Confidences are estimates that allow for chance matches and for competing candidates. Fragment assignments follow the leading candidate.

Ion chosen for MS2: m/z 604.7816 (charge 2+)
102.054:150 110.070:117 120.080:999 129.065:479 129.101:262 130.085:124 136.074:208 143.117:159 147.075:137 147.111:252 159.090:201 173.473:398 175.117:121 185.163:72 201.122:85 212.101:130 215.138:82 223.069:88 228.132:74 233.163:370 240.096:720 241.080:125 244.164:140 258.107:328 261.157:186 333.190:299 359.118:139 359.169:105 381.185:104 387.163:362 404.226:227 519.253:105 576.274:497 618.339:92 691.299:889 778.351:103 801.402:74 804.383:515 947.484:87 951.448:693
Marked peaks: {"102.054": "a1", "120.080": "F immonium", "129.101": "y1-H2O", "130.085": "y1-NH3", "147.111": "y1", "159.090": "W immonium", "233.163": "int FL-CO", "240.096": "b2-H2O", "241.080": "b2-NH3", "258.107": "b2", "261.157": "int FL", "333.190": "y2", "359.118": "int DGDA", "387.163": "b3-H2O", "404.226": "y3", "519.253": "y4", "576.274": "y5", "691.299": "y6", "804.383": "y7", "951.448": "y8"}
Call: EQFLDGDAWK
Probability correct: 0.99
Other possibilities: none close
Mods: none; Chemical formula: C55H77N13O18; Bonds covered: 8 of 9; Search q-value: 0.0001

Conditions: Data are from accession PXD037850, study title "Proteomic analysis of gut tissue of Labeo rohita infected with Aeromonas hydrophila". The sample was taken from Labeo rohita. Sample conditions: material: intestine tissue; treatment: vehicle (PBS injection); time: 48 hours post infection. The protein sample was treated with trypsin for digestion. The spectra come from Orbitrap Fusion, and fragmentation was by HCD.